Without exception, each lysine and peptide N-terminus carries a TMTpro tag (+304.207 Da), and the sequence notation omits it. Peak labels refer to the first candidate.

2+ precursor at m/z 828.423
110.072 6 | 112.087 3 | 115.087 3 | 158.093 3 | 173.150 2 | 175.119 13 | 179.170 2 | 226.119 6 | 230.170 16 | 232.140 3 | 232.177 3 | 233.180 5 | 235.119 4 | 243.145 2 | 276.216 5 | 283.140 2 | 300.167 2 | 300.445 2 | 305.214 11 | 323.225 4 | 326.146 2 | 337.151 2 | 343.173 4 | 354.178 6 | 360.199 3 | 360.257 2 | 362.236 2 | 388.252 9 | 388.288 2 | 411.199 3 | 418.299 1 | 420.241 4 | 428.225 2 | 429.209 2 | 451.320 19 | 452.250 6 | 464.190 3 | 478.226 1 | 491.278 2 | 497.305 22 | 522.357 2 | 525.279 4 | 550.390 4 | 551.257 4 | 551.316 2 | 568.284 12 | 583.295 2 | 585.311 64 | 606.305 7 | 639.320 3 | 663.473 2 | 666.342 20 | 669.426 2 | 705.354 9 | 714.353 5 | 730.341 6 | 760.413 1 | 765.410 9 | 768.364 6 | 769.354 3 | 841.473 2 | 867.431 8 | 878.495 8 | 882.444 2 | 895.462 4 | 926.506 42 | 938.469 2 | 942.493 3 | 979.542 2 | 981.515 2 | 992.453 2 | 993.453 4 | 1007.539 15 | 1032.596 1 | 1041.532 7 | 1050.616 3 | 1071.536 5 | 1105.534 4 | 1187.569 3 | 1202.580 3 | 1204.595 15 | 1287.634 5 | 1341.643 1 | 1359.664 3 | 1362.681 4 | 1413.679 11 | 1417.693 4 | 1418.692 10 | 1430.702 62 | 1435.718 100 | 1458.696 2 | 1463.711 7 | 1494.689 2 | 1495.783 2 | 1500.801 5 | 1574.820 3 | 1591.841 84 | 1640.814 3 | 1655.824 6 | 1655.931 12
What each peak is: 175.119 y1 +R; 232.140 y2 +G; 360.199 y3 +Q; 585.311 y5 +PQ; 714.353 y6 +E; 926.506 y8 +VL; 1041.532 y9 +D; 1204.595 y10 +Y; 452.250 b1 +M[Oxidation]; 730.341 b3 +YD; 942.493 b5 +VL; 1071.536 b6 +E; 158.093 y1-NH3; 343.173 y3-NH3; 568.284 y5-NH3; 1187.569 y10-NH3; 551.316 b2-CH4SO; 666.342 b3-CH4SO; 765.410 b4-CH4SO; 878.495 b5-CH4SO; 1007.539 b6-CH4SO; 1463.711 b10-H2O; 354.178 internal-PQQ; 411.199 internal-PQQG; 112.087 immonium R-NH3; 305.214 cleaved tag
Match: M[Oxidation]YDVLEPQQGR
ID confidence: very high
Lower-ranked matches: none in contention
Mods: oxidation on M1
Explained intensity: 34%
Cleavages seen: 8 of 10
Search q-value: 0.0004
Taxon: Homo sapiens
Measured neutral mass: 1654.831 Da
Order taken from the database: V4-L5, P7-Q8

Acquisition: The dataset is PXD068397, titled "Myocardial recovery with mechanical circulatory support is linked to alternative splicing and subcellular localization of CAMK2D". In terms of species, the sample is from Homo sapiens. The proteins were cleaved with trypsin. The instrument used was Q Exactive HF-X. Processing: isotope clusters collapsed and converted to charge 1; other peaks left as measured.